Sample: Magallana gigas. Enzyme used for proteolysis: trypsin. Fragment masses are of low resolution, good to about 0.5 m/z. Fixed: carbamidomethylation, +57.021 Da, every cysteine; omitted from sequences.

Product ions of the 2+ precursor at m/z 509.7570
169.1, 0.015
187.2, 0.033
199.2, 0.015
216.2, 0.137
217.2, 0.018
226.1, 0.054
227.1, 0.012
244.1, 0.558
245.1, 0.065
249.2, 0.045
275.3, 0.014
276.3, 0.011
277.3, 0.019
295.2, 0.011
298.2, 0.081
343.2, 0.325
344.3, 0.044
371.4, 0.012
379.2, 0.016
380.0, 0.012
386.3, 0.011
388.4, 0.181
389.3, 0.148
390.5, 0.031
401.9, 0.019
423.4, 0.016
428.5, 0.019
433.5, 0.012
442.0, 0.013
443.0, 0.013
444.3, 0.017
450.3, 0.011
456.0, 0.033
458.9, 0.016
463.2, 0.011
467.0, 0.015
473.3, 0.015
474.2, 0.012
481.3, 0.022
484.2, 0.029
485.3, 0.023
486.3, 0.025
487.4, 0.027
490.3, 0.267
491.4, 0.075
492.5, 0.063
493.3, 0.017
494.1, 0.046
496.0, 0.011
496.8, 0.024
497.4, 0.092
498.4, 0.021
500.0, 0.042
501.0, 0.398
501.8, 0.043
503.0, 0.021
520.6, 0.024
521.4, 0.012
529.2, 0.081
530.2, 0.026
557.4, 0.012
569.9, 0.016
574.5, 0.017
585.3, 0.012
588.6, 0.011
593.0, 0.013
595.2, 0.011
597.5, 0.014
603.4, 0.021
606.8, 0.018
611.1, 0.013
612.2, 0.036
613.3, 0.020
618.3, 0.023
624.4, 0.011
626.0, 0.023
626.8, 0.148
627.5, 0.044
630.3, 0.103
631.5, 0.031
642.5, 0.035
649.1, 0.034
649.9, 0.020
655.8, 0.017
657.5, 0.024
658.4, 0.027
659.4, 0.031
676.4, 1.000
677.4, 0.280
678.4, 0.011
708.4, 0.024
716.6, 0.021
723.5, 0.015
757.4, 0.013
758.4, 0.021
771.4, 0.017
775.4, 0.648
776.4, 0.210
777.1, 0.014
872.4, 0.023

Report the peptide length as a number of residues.
8 residues in total.

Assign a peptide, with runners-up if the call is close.
GWVWTNQK (confidence 99%)

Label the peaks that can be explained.
a2 (216.2), b2-H2O (226.1), b2 (244.1), b3 (343.2), y6(2+) (388.4), y3 (389.3), y3+i (390.5), y7(2+) (481.3), y4 (490.3), y4+i (491.4), prec-H2O(2+) (501.0), b4 (529.2), b4+i (530.2), b5-H2O (612.2), b5 (630.3), b5+i (631.5), y5-H2O (658.4), y5-NH3 (659.4), y5 (676.4), y5+i (677.4), y6-NH3 (758.4), y6 (775.4), y6+i (776.4), b7 (872.4)

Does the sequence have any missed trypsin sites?
Zero missed sites.

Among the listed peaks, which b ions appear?
b2, b3, b4, b5 and b7.

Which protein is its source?
Protein ERGIC-53 (CGI_10020769, K1Q3U3), residues 69 to 76; it is shared, with other genes numbering 1.